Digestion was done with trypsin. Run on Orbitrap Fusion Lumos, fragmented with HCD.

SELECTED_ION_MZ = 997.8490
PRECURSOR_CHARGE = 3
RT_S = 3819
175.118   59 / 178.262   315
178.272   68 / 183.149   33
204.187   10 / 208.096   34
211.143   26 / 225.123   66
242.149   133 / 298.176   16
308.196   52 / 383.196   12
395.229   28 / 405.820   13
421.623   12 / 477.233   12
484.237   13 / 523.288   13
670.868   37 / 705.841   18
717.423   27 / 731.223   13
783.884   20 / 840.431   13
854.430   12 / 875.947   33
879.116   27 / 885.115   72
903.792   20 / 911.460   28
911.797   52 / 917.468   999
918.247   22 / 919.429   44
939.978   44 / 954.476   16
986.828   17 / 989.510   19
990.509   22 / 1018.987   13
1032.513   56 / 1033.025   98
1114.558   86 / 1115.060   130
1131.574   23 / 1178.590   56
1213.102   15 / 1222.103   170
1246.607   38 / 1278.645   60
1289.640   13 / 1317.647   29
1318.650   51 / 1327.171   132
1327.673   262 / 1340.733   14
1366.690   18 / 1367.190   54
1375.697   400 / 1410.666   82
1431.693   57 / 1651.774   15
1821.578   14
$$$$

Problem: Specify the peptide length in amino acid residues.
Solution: Length: 27 residues.

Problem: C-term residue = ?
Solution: R = arginine.

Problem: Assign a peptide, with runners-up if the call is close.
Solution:
1) LQPPLSQYSVQALRPGSC[+57.0215]YEVSVSAVR - very high, 99%

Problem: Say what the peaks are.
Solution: 175.118 -> y1; 225.123 -> b2-NH3; 242.149 -> b2; 298.176 -> int(PLS); 308.196 -> int(PPL); 395.229 -> int(PPLS); 523.288 -> int(PPLSQ); 705.841 -> y13 2+; 717.423 -> y7; 783.884 -> y14 2+; 840.431 -> y15 2+; 875.947 -> y16 2+; 885.115 -> y24 3+; 917.468 -> y25 3+; 939.978 -> y17 2+; 989.510 -> y18 2+; 1033.025 -> y19 2+; 1114.558 -> y20 2+; 1115.060 -> y20 2+ M+1; 1178.590 -> y21 2+; 1213.102 -> y22-H2O 2+; 1222.103 -> y22 2+; 1278.645 -> y23 2+; 1318.650 -> y24-NH3 2+; 1327.171 -> y24 2+; 1327.673 -> y24 2+ M+1; 1366.690 -> y25-H2O 2+; 1367.190 -> y25-NH3 2+; 1375.697 -> y25 2+; 1410.666 -> y13